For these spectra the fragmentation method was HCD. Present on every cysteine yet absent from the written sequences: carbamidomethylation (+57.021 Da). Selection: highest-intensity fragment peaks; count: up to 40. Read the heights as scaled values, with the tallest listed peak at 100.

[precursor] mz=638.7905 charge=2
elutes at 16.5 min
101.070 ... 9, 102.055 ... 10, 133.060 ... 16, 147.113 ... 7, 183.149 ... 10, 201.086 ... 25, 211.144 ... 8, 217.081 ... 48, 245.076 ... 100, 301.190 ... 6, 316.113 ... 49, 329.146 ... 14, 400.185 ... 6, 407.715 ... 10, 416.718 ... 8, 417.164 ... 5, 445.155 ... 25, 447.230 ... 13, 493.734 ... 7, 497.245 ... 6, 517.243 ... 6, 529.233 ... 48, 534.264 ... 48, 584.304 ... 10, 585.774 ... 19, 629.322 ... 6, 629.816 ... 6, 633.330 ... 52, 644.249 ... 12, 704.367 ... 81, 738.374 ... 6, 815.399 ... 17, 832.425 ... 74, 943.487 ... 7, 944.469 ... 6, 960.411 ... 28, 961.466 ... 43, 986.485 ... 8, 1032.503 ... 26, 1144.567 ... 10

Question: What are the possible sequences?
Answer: DEAEQAVSRSAN
Confidence: secure

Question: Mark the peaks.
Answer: 101.070: imm. Q; 102.055: imm. E; 133.060: y1; 201.086: int(EA); 217.081: a2; 245.076: b2; 316.113: b3; 329.146: int(AEQ); 400.185: int(AEQA); 407.715: y8-H2O++; 416.718: y8++; 445.155: b4; 447.230: y4; 493.734: b9++; 534.264: y5; 633.330: y6; 644.249: b6; 704.367: y7; 815.399: y8-NH3; 832.425: y8; 961.466: y9; 1032.503: y10